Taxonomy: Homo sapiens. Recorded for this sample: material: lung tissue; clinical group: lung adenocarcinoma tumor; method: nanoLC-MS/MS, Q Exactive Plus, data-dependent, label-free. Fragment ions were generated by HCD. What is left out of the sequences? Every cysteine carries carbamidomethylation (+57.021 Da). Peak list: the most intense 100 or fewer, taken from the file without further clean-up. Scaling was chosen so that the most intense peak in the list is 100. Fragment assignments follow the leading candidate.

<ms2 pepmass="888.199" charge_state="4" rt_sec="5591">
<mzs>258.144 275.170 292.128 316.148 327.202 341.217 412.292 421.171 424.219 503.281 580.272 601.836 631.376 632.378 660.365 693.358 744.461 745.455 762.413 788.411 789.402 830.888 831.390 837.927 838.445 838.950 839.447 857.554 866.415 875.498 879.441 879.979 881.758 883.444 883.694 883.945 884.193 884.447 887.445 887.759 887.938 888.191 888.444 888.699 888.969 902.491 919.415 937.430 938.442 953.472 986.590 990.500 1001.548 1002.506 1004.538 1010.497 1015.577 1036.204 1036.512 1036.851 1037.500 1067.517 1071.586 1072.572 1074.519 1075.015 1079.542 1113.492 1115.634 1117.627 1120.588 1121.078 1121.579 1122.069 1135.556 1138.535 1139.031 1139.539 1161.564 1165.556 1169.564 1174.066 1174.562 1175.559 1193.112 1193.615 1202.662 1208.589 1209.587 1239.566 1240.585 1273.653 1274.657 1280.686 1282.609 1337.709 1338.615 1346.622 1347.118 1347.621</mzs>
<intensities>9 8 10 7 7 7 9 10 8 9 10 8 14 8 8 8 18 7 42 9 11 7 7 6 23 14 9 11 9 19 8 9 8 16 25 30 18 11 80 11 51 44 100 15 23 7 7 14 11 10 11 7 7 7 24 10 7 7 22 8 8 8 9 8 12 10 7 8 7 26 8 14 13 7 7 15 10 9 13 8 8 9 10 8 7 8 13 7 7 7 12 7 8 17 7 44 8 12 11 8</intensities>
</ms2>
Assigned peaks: 275.170: y2 +QK; 503.281: y4 +VE; 631.376: y5 +K; 744.461: y6 +L; 857.554: y7 +I; 986.590: y8 +E; 1115.634: y9 +E; 1202.662: y10 +S; 601.836: y10^2; 1071.586: y18^2; 1193.112: y20^2 +NE; 838.445: y21^3 +Q; 990.500: y25^3; 1036.204: y26^3 +H; 837.927: y28^4 +IE; 580.272: b5; 693.358: b6 +I; 937.430: b8 +DE; 1036.512: b9 +V; 1074.519: b18^2; 1138.535: b19^2 +Q; 1174.066: b20^2 +A; 1346.622: b23^2 +SEE; 258.144: y2-NH3; 919.415: b8-H2O; 1165.556: b20-NH3^2; 1208.589: b21-H2O^2; 883.444: prec-H2O^4; 883.694: prec-NH3^4; 632.378: y5 iso1; 883.945: prec-NH3^4 iso1; 884.193: prec-NH3^4 iso2; 884.447: prec-NH3^4 iso3; 938.442: b8 iso1; 1075.015: b18^2 iso1; 1139.031: b19^2 iso1; 1139.539: b19^2 iso2; 1174.562: b20^2 iso1; 1193.615: y20^2 iso1; 1347.118: b23^2 iso1; 1347.621: b23^2 iso2
Match: EAIEHIDEVQNEIDRLNEQASEEILKVEQK at M+1 (prob. 0.90)
PTMs: none
Monoisotopic mass: 3547.7642 Da
Protein's organism: Homo sapiens
Precursor neutral mass: 3548.767 Da (M+1 peak)
Stretches of unproven order: E1-A2, I3-E4, D7-E8, N11-E12, I13-E18, V27-E28, Q29-K30